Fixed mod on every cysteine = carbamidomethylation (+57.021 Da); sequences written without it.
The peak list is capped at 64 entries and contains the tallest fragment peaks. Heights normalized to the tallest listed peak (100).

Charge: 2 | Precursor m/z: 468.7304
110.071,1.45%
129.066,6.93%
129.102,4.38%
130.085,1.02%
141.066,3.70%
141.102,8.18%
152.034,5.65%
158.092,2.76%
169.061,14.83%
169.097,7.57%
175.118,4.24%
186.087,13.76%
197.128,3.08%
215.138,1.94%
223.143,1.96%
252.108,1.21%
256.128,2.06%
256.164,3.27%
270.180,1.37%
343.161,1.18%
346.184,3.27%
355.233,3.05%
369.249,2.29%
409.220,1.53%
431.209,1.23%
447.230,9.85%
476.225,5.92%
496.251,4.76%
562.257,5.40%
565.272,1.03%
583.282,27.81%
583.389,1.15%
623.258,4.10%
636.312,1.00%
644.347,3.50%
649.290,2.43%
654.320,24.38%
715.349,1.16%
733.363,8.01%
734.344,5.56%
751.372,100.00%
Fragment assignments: 175.12 [y1], 409.22 [y3], 496.25 [y4], 583.28 [y5], 654.32 [y6], 751.37 [y7], 186.09 [b2], 565.27 [y5-H2O], 636.31 [y6-H2O], 733.36 [y7-H2O], 734.34 [y7-NH3], 169.06 [b2-NH3], 158.09 [a2], 141.10 [internal-PA-CO], 169.10 [internal-PA], 256.13 [internal-PAS], 343.16 [internal-PASS]
Suggested sequence: GQPASSFSR (99%)
Mods: none | Calculated mass: 935.4461 Da | Intensity explained: 74% | Precursor neutral mass: 935.446 Da | Residues the ladder does not order: G1-Q2, F7-S8

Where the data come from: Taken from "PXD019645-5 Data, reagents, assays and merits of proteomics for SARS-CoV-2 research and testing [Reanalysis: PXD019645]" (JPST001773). Proteins were proteolysed with trypsin. What were the spectra measured on? Orbitrap Fusion Lumos.